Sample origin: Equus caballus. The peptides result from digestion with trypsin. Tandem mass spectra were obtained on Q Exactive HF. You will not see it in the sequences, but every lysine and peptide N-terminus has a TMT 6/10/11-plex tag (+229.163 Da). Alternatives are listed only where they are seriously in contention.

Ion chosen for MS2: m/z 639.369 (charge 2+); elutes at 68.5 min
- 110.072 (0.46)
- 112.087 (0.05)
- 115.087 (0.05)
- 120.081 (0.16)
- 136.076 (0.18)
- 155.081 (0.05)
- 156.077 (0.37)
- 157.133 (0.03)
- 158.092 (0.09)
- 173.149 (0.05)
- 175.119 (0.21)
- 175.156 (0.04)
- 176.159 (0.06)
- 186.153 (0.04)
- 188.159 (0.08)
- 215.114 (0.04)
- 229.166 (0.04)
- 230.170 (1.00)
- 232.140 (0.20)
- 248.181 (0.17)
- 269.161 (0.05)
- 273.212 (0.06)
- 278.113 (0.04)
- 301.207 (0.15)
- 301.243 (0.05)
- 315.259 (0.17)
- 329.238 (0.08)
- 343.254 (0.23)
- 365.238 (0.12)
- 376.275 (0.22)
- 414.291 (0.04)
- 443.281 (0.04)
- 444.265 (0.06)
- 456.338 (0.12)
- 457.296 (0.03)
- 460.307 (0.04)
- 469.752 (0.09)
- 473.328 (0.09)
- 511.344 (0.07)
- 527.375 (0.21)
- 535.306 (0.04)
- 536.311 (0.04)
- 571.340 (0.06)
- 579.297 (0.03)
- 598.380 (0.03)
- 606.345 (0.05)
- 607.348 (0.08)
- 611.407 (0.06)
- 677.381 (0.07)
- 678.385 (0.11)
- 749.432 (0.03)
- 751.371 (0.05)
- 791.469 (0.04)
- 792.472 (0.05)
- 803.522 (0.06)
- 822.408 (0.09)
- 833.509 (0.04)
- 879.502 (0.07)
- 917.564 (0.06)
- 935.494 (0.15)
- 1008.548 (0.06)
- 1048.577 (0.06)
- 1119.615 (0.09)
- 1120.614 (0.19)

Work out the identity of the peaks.
175.119 y1 +R, 232.140 y2 +G, 751.371 y6, 822.408 y7 +A, 935.494 y8 +L, 343.254 b1 +L, 456.338 b2 +L, 527.375 b3 +A, 803.522 b5 +LY, 917.564 b6 +N, 158.092 y1-NH3, 215.114 y2-NH3, 315.259 a1, 112.087 imm(R-NH3), 136.076 imm(Y), 230.170 tag ion

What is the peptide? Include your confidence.
LLALYNEGR
Reliability: 0.99